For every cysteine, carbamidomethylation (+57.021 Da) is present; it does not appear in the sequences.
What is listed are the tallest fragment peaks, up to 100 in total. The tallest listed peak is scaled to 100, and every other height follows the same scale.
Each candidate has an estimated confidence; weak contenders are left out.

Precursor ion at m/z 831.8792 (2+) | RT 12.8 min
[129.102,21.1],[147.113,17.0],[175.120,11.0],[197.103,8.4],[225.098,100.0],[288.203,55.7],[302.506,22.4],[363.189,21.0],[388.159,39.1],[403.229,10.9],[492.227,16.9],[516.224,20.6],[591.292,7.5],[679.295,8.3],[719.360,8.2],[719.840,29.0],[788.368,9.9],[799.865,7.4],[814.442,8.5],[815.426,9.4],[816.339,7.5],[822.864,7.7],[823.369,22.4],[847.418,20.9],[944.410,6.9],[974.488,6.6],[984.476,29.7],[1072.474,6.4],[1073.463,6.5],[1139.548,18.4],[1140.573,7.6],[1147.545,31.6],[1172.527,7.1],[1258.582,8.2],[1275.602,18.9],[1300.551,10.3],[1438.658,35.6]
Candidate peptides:
  SHYQYHQQVESEK: 99%
PTMs: none
Calculated monoisotopic mass: 1661.7434 Da
Error: +0.3 ppm
Explained intensity: 75%
Precursor neutral mass: 1661.744 Da
Stretches of unproven order: S11-E12
Marked peaks: 129.10 is y1-H2O+ | 147.11 is y1+ | 197.10 is a2+ | 225.10 is b2+ | 363.19 is y3+ | 388.16 is b3+ | 492.23 is y4+ | 516.22 is b4+ | 591.29 is y5+ | 679.30 is b5+ | 719.36 is y6+ | 719.84 is y11++ | 788.37 is y12++ | 816.34 is b6+ | 822.86 is precursor-H2O++ | 823.37 is precursor-NH3++ | 847.42 is y7+ | 944.41 is b7+ | 984.48 is y8+ | 1072.47 is b8+ | 1147.55 is y9+ | 1258.58 is y10-NH3+ | 1275.60 is y10+ | 1300.55 is b10+ | 1438.66 is y11+

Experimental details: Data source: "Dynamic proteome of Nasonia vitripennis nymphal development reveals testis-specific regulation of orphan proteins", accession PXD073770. Sample: Nasonia vitripennis. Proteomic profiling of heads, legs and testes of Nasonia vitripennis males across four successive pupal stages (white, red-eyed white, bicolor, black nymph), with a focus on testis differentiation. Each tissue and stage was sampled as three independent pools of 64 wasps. Proteins were cut into peptides with trypsin. Mass spectrometer: Q Exactive HF.